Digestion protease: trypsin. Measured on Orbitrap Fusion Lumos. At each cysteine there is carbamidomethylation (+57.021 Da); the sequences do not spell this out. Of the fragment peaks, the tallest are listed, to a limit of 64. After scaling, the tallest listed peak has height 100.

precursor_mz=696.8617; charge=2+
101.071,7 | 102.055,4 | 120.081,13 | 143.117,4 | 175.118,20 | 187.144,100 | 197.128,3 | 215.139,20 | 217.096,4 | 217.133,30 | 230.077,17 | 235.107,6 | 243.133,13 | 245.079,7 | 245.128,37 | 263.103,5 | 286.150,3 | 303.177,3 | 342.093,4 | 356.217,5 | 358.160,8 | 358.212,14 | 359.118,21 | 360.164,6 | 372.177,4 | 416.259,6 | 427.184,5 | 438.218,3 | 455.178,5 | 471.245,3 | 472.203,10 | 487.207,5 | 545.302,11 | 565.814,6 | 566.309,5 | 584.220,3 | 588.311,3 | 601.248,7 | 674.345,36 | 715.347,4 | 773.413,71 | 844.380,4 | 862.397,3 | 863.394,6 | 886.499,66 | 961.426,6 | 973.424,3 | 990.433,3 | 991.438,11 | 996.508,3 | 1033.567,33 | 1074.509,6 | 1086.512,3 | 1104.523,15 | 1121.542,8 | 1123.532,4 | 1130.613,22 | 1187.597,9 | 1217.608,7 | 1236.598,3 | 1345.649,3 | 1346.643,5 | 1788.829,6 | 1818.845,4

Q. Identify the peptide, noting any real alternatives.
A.
  FDPFIVEEIQR | 99%

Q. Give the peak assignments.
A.
  175.118 y1
  303.177 y2
  416.259 y3
  545.302 y4
  674.345 y5
  773.413 y6
  886.499 y7
  1033.567 y8
  1130.613 y9
  565.814 y9++
  263.103 b2
  286.150 y2-NH3
  235.107 a2
  358.160 int. VEE
  358.212 int. PFI
  372.177 int. EEI
  471.245 int. IVEE
  101.071 Q immonium
  102.055 E immonium
  120.081 F immonium